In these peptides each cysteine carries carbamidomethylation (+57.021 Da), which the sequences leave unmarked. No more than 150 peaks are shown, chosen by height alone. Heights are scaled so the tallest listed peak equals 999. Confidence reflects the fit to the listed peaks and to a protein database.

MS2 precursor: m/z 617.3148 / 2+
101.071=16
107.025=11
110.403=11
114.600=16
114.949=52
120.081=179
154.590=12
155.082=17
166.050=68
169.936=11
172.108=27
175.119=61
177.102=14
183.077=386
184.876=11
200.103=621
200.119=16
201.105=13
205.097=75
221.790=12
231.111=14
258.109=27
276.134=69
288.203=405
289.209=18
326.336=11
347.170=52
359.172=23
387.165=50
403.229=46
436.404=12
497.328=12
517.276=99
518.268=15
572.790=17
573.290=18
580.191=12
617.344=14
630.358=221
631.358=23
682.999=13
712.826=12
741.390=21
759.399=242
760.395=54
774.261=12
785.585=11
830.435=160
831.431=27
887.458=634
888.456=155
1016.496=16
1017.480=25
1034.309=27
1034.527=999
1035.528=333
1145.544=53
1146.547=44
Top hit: AQFGAELNDLR
Estimated confidence: 0.99
Mods: none; Molecular formula: C53H84N16O18; Theoretical neutral mass: 1232.6149 Da; Error: +0.1 ppm; Matched intensity: 89%; Bonds covered: 9 of 10; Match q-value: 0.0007; Protein match: Myosin heavy chain, muscle (ANN_16030, A0ABQ8SHU0); Position in protein: 1906-1916; Organism: Periplaneta americana
Peak labels:
y1: 175.119
y2: 288.203
y3: 403.229
y4: 517.276
y5: 630.358
y6: 759.399
y7: 830.435
y8: 887.458
y9: 1034.527
b2: 200.103
b3: 347.170
y6-H2O: 741.390
y10-H2O^2: 572.790
b2-NH3: 183.077
b4-NH3: 387.165
a2: 172.108
FG-CO internal: 177.102
FG internal: 205.097
GAE internal: 258.109
QF internal: 276.134
Imm-Q: 101.071
Imm-F: 120.081
b2+i: 201.105
y2+i: 289.209
y10-H2O^2+i: 573.290
y5+i: 631.358
y7+i: 831.431
y8+i: 888.456
y9+i: 1035.528

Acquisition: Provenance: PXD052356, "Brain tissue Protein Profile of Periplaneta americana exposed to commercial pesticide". The origin of the sample is Periplaneta americana. The sample: material: brain tissue; treatment: commercial pesticide (Laxman Rekha). Proteins were digested with trypsin. Measured on Q Exactive (HCD).